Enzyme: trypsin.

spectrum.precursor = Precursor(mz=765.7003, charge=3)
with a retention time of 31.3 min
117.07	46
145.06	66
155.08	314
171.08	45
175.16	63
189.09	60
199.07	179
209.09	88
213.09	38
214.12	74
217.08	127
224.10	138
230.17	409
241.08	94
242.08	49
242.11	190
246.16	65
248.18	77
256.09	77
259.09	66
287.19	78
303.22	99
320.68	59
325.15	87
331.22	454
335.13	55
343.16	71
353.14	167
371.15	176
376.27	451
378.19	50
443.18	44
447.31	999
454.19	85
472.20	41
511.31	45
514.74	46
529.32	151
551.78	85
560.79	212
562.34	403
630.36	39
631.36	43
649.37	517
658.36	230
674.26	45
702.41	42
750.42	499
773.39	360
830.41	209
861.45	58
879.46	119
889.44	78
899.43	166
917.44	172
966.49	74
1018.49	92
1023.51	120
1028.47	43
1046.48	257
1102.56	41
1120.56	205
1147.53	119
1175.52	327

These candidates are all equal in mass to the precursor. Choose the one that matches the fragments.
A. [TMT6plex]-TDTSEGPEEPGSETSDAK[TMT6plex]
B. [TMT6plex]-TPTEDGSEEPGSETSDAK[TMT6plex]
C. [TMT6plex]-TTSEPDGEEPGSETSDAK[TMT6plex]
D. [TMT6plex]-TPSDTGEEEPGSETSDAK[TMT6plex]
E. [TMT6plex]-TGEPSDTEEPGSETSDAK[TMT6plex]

Final answer: B, [TMT6plex]-TPTEDGSEEPGSETSDAK[TMT6plex]. Match counts for b and y ions: 14 for A, 18 for B, 14 for C, 14 for D and 14 for E.

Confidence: confident
Fragment ions: [(447.31, "y2"), (649.37, "y4"), (750.42, "y5"), (331.22, "b1"), (376.27, "y1"), (230.17, "cleaved tag"), (562.34, "y3"), (773.39, "b5"), (1175.52, "b9"), (155.08, "internal-PG"), (1046.48, "b8"), (658.36, "b4"), (560.79, "y9(2+)"), (830.41, "b6"), (1120.56, "y9"), (242.11, "internal-PGS"), (199.07, "internal-SE-H2O"), (371.15, "internal-EPGS"), (917.44, "b7"), (899.43, "b7-H2O"), (529.32, "b3"), (224.10, "internal-PGS-H2O"), (217.08, "internal-SE"), (1023.51, "y8"), (1147.53, "a9"), (879.46, "y6"), (303.22, "a1"), (241.08, "internal-EE-H2O"), (1018.49, "a8"), (551.78, "y9-H2O(2+)"), (889.44, "a7"), (966.49, "y7"), (259.09, "internal-EE"), (145.06, "internal-GS"), (189.09, "internal-TS"), (861.45, "y6-H2O"), (117.07, "internal-GS-CO"), (511.31, "b3-H2O"), (171.08, "internal-TS-H2O"), (443.18, "internal-PTED"), (1028.47, "b8-H2O"), (631.36, "y4-H2O"), (472.20, "internal-PGSET"), (1102.56, "y9-H2O"), (630.36, "a4")]